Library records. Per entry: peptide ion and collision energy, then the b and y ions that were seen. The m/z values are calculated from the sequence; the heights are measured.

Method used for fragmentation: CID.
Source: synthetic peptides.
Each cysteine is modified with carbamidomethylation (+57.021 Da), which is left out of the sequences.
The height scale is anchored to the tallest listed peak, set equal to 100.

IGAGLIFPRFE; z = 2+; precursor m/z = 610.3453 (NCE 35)
    242.150 ... 3 <b3>
    295.129 ... 2 <y2>
    299.171 ... 15 <b4>
    412.255 ... 34 <b5>
    451.230 ... 4 <y3>
    463.285 ... 1 <b9(2+)>
    525.340 ... 33 <b6>
    536.819 ... 9 <b10(2+)>
    548.283 ... 53 <y4>
    553.803 ... 5 <y10(2+)>
    672.408 ... 16 <b7>
    695.351 ... 100 <y5>
    769.461 ... 2 <b8>
    808.435 ... 79 <y6>
    921.519 ... 7 <y7>
    925.562 ... 3 <b9>
    978.541 ... 7 <y8>
    1049.578 ... 2 <y9>
    1072.630 ... 2 <b10>
    1106.599 ... 3 <y10>

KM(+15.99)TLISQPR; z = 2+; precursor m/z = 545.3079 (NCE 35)
    272.172 ... 14 <y2>
    276.138 ... 14 <b2>
    400.230 ... 10 <y3>
    409.726 ... 5 <b7(2+)>
    481.260 ... 19 <y8(2+)>
    487.262 ... 67 <y4>
    490.269 ... 10 <b4>
    600.346 ... 62 <y5>
    603.353 ... 10 <b5>
    713.430 ... 33 <y6>
    814.478 ... 100 <y7>
    818.444 ... 10 <b7>
    961.514 ... 90 <y8>

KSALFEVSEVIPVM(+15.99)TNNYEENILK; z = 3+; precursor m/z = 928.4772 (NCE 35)
    487.324 ... 2 <y4>
    545.793 ... 3 <b10(2+)>
    547.324 ... 1 <b5>
    602.335 ... 4 <b11(2+)>
    616.366 ... 2 <y5>
    619.307 ... 2 <y10(2+)>
    650.861 ... 4 <b12(2+)>
    676.366 ... 1 <b6>
    692.824 ... 2 <y11(2+)>
    700.395 ... 2 <b13(2+)>
    742.359 ... 14 <y12(2+)>
    745.409 ... 5 <y6>
    773.913 ... 3 <b14(2+)>
    775.435 ... 4 <b7>
    790.885 ... 100 <y13(2+)>
    824.437 ... 3 <b15(2+)>
    847.427 ... 10 <y14(2+)>
    862.467 ... 1 <b8>
    881.458 ... 3 <b16(2+)>
    896.961 ... 5 <y15(2+)>
    908.472 ... 7 <y7>
    961.482 ... 2 <y16(2+)>
    991.509 ... 5 <b9>
    1004.998 ... 2 <y17(2+)>
    1022.515 ... 3 <y8>
    1054.533 ... 1 <y18(2+)>
    1084.533 ... 3 <b19(2+)>
    1090.578 ... 12 <b10>
    1136.558 ... 4 <y9>
    1192.588 ... 1 <y20(2+)>
    1203.662 ... 44 <b11>
    1237.606 ... 5 <y10>
    1262.617 ... 4 <b22(2+)>
    1319.159 ... 4 <b23(2+)>
    1384.641 ... 2 <y11>
    1399.783 ... 2 <b13>
    1580.762 ... 8 <y13>

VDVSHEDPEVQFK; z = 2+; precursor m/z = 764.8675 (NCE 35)
    294.181 ... 7 <y2>
    374.205 ... 4 <y6(2+)>
    422.240 ... 7 <y3>
    504.717 ... 1 <b9(2+)>
    521.308 ... 16 <y4>
    538.262 ... 10 <b5>
    554.251 ... 3 <b10(2+)>
    564.770 ... 36 <y9(2+)>
    608.286 ... 29 <y10(2+)>
    618.281 ... 5 <b11(2+)>
    650.351 ... 3 <y5>
    657.820 ... 69 <y11(2+)>
    667.305 ... 19 <b6>
    691.815 ... 6 <b12(2+)>
    715.333 ... 13 <y12(2+)>
    747.404 ... 100 <y6>
    782.332 ... 65 <b7>
    862.430 ... 23 <y7>
    879.384 ... 1 <b8>
    991.473 ... 33 <y8>
    1008.427 ... 16 <b9>
    1107.495 ... 16 <b10>
    1128.532 ... 13 <y9>
    1215.564 ... 8 <y10>
    1235.554 ... 14 <b11>
    1382.622 ... 7 <b12>

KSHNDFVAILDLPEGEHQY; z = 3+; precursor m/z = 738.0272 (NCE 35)
    291.635 ... 1 <b5(2+)>
    414.704 ... 1 <b7(2+)>
    430.183 ... 15 <y7(2+)>
    447.199 ... 5 <y3>
    450.222 ... 4 <b8(2+)>
    486.725 ... 6 <y8(2+)>
    506.764 ... 17 <b9(2+)>
    544.238 ... 2 <y9(2+)>
    563.306 ... 45 <b10(2+)>
    576.241 ... 2 <y4>
    582.263 ... 2 <b5>
    600.780 ... 5 <y10(2+)>
    620.820 ... 37 <b11(2+)>
    633.263 ... 7 <y5>
    657.322 ... 3 <y11(2+)>
    677.362 ... 99 <b12(2+)>
    692.841 ... 2 <y12(2+)>
    725.888 ... 5 <b13(2+)>
    729.331 ... 7 <b6>
    762.305 ... 2 <y6>
    790.409 ... 6 <b14(2+)>
    818.920 ... 3 <b15(2+)>
    828.400 ... 2 <b7>
    859.358 ... 100 <y7>
    873.423 ... 8 <y15(2+)>
    883.441 ... 12 <b16(2+)>
    899.437 ... 3 <b8>
    951.971 ... 3 <b17(2+)>
    972.442 ... 10 <y8>
    1012.521 ... 7 <b9>
    1016.000 ... 3 <b18(2+)>
    1042.490 ... 1 <y18(2+)>
    1087.469 ... 20 <y9>
    1125.605 ... 2 <b10>
    1200.553 ... 6 <y10>
    1240.632 ... 2 <b11>
    1353.716 ... 4 <b12>

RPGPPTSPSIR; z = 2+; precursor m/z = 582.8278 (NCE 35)
    175.119 ... 31 <y1>
    254.161 ... 31 <b2>
    288.203 ... 12 <y2>
    311.183 ... 6 <b3>
    408.235 ... 12 <b4>
    427.740 ... 44 <y8(2+)>
    456.251 ... 6 <y9(2+)>
    472.288 ... 25 <y4>
    495.772 ... 12 <b10(2+)>
    505.288 ... 25 <b5>
    559.320 ... 31 <y5>
    606.336 ... 12 <b6>
    693.368 ... 38 <b7>
    757.420 ... 12 <y7>
    854.473 ... 31 <y8>
    877.453 ... 38 <b9>
    911.495 ... 50 <y9>
    990.537 ... 88 <b10>
    1008.547 ... 100 <y10>

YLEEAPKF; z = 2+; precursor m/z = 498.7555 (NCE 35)
    166.086 ... 3 <y1>
    277.155 ... 36 <b2>
    294.181 ... 3 <y2>
    360.682 ... 2 <y6(2+)>
    391.234 ... 21 <y3>
    406.197 ... 10 <b3>
    416.216 ... 10 <b7(2+)>
    417.224 ... 1 <y7(2+)>
    462.271 ... 14 <y4>
    535.240 ... 7 <b4>
    591.314 ... 22 <y5>
    606.277 ... 10 <b5>
    703.330 ... 4 <b6>
    720.356 ... 100 <y6>
    831.425 ... 5 <b7>
    833.440 ... 6 <y7>